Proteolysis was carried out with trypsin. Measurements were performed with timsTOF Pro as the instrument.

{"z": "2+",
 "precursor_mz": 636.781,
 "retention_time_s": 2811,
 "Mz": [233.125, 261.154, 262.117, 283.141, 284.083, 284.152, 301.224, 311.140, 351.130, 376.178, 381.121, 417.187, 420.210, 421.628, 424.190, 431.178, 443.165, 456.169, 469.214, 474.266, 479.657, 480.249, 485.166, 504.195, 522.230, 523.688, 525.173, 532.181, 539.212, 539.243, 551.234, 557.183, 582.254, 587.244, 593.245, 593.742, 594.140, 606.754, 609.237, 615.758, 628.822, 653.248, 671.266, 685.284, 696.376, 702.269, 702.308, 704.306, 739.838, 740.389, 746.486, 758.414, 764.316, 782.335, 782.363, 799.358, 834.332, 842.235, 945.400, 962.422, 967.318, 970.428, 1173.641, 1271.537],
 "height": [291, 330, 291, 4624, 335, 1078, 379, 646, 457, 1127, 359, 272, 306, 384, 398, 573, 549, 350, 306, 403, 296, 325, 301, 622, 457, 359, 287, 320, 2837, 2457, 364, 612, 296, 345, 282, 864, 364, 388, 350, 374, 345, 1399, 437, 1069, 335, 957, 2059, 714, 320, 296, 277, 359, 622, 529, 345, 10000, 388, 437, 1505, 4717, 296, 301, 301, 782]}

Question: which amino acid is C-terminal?
Lysine [K].

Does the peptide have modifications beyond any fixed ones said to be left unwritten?
No, none to report.

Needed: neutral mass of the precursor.
Neutral mass = 2 × (m/z − 1.00728) = 1271.547 Da.

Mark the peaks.
y2 (261.154) | a2 (283.141) | b2 (311.140) | y3 (376.178) | internal PYYD (539.212) | y4 (539.243) | internal YYPY (587.244) | y5-NH3 (685.284) | y5 (702.308) | y6-NH3 (782.335) | y6 (799.358) | y7-NH3 (945.400) | y7 (962.422)

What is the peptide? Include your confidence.
FYYPYYDNK
Certainty: 0.99